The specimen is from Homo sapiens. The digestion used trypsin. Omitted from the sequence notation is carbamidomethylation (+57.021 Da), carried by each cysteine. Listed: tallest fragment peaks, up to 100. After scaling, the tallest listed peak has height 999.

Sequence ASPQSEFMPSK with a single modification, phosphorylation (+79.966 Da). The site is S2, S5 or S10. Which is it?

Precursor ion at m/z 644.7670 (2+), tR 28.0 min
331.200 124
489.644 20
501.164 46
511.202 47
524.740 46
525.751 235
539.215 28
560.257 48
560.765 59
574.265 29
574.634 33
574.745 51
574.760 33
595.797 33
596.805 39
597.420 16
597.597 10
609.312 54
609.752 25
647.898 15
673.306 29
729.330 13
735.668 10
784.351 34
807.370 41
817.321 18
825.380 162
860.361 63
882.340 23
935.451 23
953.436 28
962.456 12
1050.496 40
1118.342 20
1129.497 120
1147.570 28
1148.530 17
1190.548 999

Modification at S2 explains y9++ at 525.751, y7 at 825.380 and y9 at 1050.496; modification at S5 does not. S2 fits y3 at 331.200, y9++ at 525.751 and y7 at 825.380; the alternative, S10, fails to. AS[+79.9663]PQSEFMPSK, with S2 as the site.

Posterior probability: 99%
Ions assigned:
m/z 331.200: y3
m/z 609.312: y5
m/z 825.380: y7
m/z 953.436: y8
m/z 1050.496: y9
m/z 525.751: y9++
m/z 807.370: y7-H2O
m/z 560.257: y10-H3PO4++
m/z 729.330: b7-H3PO4
m/z 860.361: b8-H3PO4